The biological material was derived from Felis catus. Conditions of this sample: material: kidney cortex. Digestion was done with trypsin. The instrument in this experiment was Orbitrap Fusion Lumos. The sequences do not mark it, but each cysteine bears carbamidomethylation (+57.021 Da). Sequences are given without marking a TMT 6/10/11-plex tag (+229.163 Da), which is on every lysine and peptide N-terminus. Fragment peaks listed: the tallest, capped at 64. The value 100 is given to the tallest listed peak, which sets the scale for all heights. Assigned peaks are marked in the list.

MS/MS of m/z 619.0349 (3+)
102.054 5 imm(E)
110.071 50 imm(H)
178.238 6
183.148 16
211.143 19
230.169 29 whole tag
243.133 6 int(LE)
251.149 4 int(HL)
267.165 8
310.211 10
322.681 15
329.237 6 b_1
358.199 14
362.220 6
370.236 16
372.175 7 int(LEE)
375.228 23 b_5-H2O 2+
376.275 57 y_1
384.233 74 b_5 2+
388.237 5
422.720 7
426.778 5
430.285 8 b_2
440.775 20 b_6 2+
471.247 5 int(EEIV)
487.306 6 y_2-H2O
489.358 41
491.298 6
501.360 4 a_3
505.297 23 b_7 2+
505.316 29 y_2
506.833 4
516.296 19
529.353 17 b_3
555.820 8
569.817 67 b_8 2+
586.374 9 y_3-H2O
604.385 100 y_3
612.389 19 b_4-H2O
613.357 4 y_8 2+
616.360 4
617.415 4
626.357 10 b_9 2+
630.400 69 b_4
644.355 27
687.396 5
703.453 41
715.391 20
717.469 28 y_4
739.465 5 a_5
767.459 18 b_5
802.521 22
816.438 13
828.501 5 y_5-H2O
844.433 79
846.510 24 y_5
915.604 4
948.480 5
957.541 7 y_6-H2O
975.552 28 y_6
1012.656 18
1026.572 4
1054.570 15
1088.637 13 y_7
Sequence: VTVTHLEEIVEK 99%
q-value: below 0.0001 | Measured neutral mass: 1854.083 Da | Order not fixed by the main ion series: none